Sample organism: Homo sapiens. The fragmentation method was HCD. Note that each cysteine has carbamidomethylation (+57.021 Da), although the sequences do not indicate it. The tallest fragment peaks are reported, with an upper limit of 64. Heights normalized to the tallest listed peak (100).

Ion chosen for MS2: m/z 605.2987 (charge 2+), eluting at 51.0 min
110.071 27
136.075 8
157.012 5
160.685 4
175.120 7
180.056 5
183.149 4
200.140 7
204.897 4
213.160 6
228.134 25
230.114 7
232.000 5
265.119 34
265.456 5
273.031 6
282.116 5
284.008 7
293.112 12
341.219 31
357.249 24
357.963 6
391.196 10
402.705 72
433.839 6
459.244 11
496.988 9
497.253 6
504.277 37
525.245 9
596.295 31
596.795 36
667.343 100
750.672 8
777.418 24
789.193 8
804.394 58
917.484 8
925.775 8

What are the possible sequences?
EYLHYLSER (confidence 99%)

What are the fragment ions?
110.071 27 imm. H
136.075 8 imm. Y
157.012 5 ?
160.685 4 ?
175.120 7 y1
180.056 5 ?
183.149 4 ?
200.140 7 ?
204.897 4 ?
213.160 6 ?
228.134 25 ?
230.114 7 ?
232.000 5 ?
265.119 34 a2
265.456 5 ?
273.031 6 ?
282.116 5 ?
284.008 7 ?
293.112 12 b2
341.219 31 ?
357.249 24 ?
357.963 6 ?
391.196 10 y3
402.705 72 y6^2
433.839 6 ?
459.244 11 y7^2
496.988 9 ?
497.253 6 ?
504.277 37 y4
525.245 9 b4-H2O
596.295 31 prec-H2O^2
596.795 36 prec-NH3^2
667.343 100 y5
750.672 8 ?
777.418 24 ?
789.193 8 ?
804.394 58 y6
917.484 8 y7
925.775 8 ?

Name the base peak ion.
m/z 667.343 is labelled y5, which refers to the last 5 residues (YLSER), charge 1+.